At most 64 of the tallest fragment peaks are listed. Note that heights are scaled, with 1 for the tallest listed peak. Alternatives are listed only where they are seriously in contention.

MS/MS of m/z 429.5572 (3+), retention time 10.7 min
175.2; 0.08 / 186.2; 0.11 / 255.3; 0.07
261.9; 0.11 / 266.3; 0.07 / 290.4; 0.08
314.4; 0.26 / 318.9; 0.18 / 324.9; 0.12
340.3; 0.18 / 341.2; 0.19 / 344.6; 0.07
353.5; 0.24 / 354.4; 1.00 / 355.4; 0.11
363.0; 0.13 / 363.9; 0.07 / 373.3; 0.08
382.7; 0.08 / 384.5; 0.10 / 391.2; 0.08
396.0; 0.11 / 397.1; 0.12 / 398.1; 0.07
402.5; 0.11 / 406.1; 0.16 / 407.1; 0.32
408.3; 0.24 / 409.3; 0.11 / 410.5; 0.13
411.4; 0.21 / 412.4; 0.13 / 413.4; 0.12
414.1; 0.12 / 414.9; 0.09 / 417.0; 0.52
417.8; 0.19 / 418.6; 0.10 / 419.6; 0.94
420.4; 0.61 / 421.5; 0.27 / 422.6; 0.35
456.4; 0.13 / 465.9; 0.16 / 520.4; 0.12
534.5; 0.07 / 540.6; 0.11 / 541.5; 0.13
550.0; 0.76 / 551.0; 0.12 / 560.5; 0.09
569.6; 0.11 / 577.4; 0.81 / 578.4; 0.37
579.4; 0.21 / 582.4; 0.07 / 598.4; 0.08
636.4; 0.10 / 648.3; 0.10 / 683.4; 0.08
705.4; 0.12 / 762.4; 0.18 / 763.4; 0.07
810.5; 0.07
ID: GKYVMELFDGK (confidence 0.35)
Annotated peaks:
- 175.2: b3 2+
- 186.2: b2 or y2-H2O
- 290.4: y5 2+ or b5 2+
- 318.9: y3
- 354.4: y6 2+ or b6 2+
- 411.4: b7 2+ or y7-H2O 2+

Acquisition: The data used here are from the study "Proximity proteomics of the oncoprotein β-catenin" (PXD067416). Species: Homo sapiens. The sample: strain: HEK293T; material: cells, streptavidin pull-down of biotinylated proteins; treatment: biotin; dose: 50 µM biotin; time: 18 h biotin labelling; medium: DMEM with 10% fetal bovine serum. The proteins were cleaved with trypsin. The measurements used LTQ Orbitrap Velos as the mass spectrometer and CID for fragmentation. Fragment tolerance: 0.5 m/z.